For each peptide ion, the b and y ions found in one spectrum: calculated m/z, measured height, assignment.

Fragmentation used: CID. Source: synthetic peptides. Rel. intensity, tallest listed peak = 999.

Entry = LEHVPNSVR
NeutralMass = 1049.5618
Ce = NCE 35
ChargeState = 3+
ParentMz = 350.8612
[175.119 80](y1)  [181.113 40](y3++)  [240.134 80](b4++)  [243.134 60](b2)  [274.187 240](y2)
[286.661 999](y5++)  [288.661 40](b5++)  [336.195 180](y6++)  [361.219 659](y3)  [380.193 559](b3)
[389.198 60](b7++)  [404.725 160](y7++)  [469.246 679](y8++)  [475.262 260](y4)  [479.261 500](b4)
[572.315 260](y5)  [671.383 20](y6)

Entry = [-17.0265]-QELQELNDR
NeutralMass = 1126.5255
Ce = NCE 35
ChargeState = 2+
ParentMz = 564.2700
[175.119 70](y1)  [241.082 40](b2)  [259.140 30](y4++)  [290.146 220](y2)  [354.166 260](b3)
[387.691 230](y6++)  [404.189 839](y3)  [444.233 370](y7++)  [482.225 490](b4)  [508.754 40](y8++)
[517.273 669](y4)  [611.267 609](b5)  [646.315 999](y5)  [724.351 599](b6)  [774.374 150](y6)
[838.394 90](b7)  [953.421 60](b8)

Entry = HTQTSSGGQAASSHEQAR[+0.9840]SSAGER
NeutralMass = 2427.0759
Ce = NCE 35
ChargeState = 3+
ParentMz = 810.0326
[239.114 120](b2)  [304.162 10](y2)  [361.183 60](y3)  [367.172 30](b3)  [378.667 30](b8++)
[432.220 70](y4)  [468.220 30](b4)  [478.215 60](b10++)  [513.734 40](b11++)  [519.252 230](y5)
[555.252 50](b5)  [606.284 999](y6)  [614.787 110](y11++)  [642.284 50](b6)  [658.303 70](y12++)
[669.295 110](b14++)  [699.306 40](b7)  [701.819 40](y13++)  [733.816 220](b15++)  [737.337 40](y14++)
[756.327 30](b8)  [763.369 170](y7)  [772.856 40](y15++)  [833.364 180](b17++)  [834.406 220](y8)
[865.396 50](y17++)  [884.386 50](b9)  [893.907 130](y18++)  [911.907 110](b18++)  [937.423 260](y19++)
[955.423 80](b10)  [962.465 210](y9)  [980.939 310](y20++)  [998.939 30](b20++)  [1026.460 110](b11)
[1031.463 430](y21++)  [1034.457 40](b21++)  [1062.968 10](b22++)  [1091.508 160](y10)  [1095.492 659](y22++)
[1113.492 50](b12)  [1127.489 140](b23++)  [1146.016 360](y23++)  [1200.524 60](b13)  [1228.567 60](y11)
[1315.599 40](y12)  [1337.583 10](b14)  [1402.631 50](y13)  [1466.625 10](b15)

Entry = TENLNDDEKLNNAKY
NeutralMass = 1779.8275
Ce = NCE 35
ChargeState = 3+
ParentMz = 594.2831
[231.098 50](b2)  [345.140 10](b3)  [458.225 10](b4)  [490.264 30](y8++)  [547.777 20](y9++)
[662.312 80](y11++)  [718.854 60](y12++)  [722.383 10](y6)  [736.337 10](b13++)  [775.876 999](y13++)
[800.384 10](b14++)  [840.397 30](y14++)

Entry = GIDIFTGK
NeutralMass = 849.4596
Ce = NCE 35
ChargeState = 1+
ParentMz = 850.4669
[286.140 160](b3)  [305.182 440](y3)  [399.224 120](b4)  [452.250 769](y4)  [546.292 190](b5)
[565.334 999](y5)  [647.340 220](b6)  [680.361 350](y6)  [704.361 180](b7)  [793.445 20](y7)

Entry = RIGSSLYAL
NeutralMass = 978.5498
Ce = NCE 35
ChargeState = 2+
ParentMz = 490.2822
[203.139 160](y2)  [366.202 70](y3)  [389.216 110](b7++)  [424.735 999](b8++)  [501.278 10](b5)
[614.362 130](b6)  [777.425 380](b7)  [848.462 410](b8)

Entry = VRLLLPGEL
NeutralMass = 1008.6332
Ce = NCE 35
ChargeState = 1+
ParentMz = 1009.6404
[318.166 20](y3)  [369.261 60](b3)  [415.219 330](y4)  [482.345 160](b4)  [528.303 110](y5)
[595.429 410](b5)  [692.482 20](b6)  [749.503 110](b7)  [878.546 999](b8)  [910.572 20](y8)